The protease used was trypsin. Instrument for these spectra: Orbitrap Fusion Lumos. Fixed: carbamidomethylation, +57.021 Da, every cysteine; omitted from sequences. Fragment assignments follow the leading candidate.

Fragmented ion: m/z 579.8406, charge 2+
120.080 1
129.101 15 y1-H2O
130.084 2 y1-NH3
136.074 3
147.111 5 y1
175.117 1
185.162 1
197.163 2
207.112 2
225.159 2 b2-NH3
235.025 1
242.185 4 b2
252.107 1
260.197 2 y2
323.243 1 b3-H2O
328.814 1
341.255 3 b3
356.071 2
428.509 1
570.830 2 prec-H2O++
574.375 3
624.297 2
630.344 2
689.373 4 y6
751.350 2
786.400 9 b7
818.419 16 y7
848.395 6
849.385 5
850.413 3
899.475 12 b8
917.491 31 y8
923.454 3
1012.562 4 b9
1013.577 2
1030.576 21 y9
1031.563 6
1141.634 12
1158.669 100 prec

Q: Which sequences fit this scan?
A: KLVEDSNLLK (0.99)